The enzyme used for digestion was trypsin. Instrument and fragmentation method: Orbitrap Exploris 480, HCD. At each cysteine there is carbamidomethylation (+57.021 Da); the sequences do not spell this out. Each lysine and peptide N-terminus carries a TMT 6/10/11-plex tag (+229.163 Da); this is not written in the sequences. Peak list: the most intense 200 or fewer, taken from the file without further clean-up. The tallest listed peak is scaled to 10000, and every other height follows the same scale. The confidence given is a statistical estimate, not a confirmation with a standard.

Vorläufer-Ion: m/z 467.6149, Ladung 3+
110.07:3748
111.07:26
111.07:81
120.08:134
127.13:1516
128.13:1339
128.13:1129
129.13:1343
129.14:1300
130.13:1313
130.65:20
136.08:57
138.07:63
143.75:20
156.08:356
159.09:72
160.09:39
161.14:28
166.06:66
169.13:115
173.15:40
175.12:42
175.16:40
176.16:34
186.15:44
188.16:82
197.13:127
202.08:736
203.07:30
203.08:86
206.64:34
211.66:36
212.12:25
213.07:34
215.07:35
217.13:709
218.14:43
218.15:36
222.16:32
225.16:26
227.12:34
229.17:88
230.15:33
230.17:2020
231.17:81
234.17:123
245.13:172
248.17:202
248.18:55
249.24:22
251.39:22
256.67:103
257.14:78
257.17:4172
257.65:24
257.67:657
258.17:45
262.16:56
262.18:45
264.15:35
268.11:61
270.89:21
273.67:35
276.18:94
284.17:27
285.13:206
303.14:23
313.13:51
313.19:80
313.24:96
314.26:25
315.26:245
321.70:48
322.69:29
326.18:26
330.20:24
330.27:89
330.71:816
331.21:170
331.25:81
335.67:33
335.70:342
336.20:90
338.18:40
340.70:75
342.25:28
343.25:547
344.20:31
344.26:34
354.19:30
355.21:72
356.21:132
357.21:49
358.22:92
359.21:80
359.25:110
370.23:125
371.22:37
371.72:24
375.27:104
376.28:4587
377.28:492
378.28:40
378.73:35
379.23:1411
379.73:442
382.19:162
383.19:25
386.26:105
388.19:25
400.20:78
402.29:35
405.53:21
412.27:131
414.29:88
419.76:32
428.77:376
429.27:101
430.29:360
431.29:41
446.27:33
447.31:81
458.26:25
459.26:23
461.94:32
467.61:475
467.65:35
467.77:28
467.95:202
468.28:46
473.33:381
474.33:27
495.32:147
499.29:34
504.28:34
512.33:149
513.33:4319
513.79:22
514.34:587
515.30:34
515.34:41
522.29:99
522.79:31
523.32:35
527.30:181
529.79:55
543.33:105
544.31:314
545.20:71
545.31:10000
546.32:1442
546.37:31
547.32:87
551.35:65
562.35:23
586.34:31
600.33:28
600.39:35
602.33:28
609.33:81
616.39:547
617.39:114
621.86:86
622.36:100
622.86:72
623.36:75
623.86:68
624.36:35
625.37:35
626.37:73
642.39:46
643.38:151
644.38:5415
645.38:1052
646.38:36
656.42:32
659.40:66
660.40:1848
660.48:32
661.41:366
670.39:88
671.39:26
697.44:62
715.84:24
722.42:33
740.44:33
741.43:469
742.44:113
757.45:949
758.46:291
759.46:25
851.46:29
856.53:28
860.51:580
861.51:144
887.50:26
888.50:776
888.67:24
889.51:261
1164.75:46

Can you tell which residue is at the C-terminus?
K, that is, lysine.

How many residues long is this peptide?
It has 8 residues.

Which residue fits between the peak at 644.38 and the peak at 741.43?
Measured gap 97.05 versus residue mass 97.05: a match to proline (P).

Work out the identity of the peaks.
376.28 y1 | 513.33 y2 | 257.17 y2^2 | 660.40 y3 | 330.71 y3^2 | 757.45 y4 | 379.23 y4^2 | 856.53 y5 | 428.77 y5^2 | 529.79 y7^2 | 343.25 b1 | 430.29 b2 | 545.31 b3 | 644.38 b4 | 741.43 b5 | 888.50 b6 | 359.25 y1-NH3 | 495.32 y2-H2O | 642.39 y3-H2O | 643.38 y3-NH3 | 412.27 b2-H2O | 527.30 b3-H2O | 626.37 b4-H2O | 504.28 b7-H2O^2 | 315.26 a1 | 402.29 a2 | 616.39 a4 | 860.51 a6 | 461.94 p-NH3^3 | 467.61 p^3 | 169.13 internal-VP-CO | 197.13 internal-VP | 203.07 internal-SD | 217.13 internal-PF-CO | 245.13 internal-PF | 257.14 internal-FH-CO | 285.13 internal-FH | 344.20 internal-VPF | 382.19 internal-PFH | 110.07 immonium H | 120.08 immonium F | 230.17 intact tag | 127.13 reporter ion | 128.13 reporter ion | 128.13 reporter ion | 129.13 reporter ion | 129.14 reporter ion | 130.13 reporter ion | 111.07 immonium H+i | 218.14 internal-PF-CO+i | 231.17 intact tag+i | 257.67 y2^2+i | 258.17 y2^2+2i | 331.21 y3^2+i | 344.26 b1+i | 377.28 y1+i | 378.28 y1+2i | 379.73 y4^2+i | 383.19 internal-PFH+i | 429.27 y5^2+i | 431.29 b2+i | 467.95 p^3+i | 468.28 p^3+2i | 514.34 y2+i | 515.34 y2+2i | 546.32 b3+i | 547.32 b3+2i | 617.39 a4+i | 645.38 b4+i | 646.38 b4+2i | 661.41 y3+i | 742.44 b5+i | 758.46 y4+i | 759.46 y4+2i | 861.51 a6+i | 889.51 b6+i

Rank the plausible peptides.
ISDVPFHK, 0.99

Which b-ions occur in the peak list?
b1, b2, b3, b4, b5 and b6.

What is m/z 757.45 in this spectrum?
m/z 757.45, ion y4, the last 4 residues (PFHK), charge 1+.

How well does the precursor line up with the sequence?
theoretical_mz=467.6149; error=0.0 ppm.

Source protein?
23S rRNA (Guanosine(2251)-2'-O)-methyltransferase RlmB (rlmB, A0A411DJB4, Chryseobacterium indologenes), residues 73 to 80 (shared; other genes: 3).